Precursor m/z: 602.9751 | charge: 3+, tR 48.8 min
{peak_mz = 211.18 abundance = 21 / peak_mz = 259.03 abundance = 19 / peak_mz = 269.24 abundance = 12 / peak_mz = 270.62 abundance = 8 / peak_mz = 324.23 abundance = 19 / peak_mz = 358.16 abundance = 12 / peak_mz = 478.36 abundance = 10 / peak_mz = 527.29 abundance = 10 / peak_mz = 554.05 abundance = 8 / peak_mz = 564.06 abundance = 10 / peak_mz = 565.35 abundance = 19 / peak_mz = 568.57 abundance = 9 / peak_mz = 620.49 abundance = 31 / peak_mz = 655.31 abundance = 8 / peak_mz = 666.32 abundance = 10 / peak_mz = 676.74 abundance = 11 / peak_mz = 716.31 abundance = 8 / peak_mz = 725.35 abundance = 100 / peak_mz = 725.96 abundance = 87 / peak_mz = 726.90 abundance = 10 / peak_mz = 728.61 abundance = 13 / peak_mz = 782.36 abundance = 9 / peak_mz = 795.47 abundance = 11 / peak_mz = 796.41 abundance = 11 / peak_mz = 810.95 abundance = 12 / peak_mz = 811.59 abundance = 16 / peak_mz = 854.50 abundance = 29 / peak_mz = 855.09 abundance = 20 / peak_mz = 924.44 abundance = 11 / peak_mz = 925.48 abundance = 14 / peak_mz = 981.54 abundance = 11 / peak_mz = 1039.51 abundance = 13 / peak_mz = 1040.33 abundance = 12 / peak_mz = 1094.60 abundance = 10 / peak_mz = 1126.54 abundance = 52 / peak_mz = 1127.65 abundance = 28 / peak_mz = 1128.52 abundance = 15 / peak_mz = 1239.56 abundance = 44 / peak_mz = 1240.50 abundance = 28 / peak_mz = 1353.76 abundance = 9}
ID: VSGNPILSDEEYDKLK
Confidence: near certain
Mods: none; Share of listed intensity explained: 53%; Observed mass: 1805.903 Da; Peptide ends: one end was not made by the enzyme; Residues the ladder does not order: Y12-K16
Fragment assignments: {"y5": 666.32, "y6": 795.47, "y7": 924.44, "y8": 1039.51, "y9": 1126.54, "y9++": 564.06, "y10": 1239.56, "y10++": 620.49, "y11++": 676.74, "y12++": 725.35, "y13++": 782.36, "y14++": 810.95, "y15++": 854.50, "b4": 358.16, "y12-H2O++": 716.31, "y9 isotope": 1127.65, "y10 isotope": 1240.50}

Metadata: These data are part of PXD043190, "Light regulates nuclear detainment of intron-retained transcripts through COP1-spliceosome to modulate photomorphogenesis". The sample was prepared from Arabidopsis thaliana. Recorded for this sample: genotype: DCS5 overexpression (YFP tag); treatment: immunoprecipitation bait DCS5 (YFP tag). Proteins were digested with trypsin. Run on Orbitrap Fusion, fragmented with HCD. The fragment scans are low resolution (about ±0.5 m/z).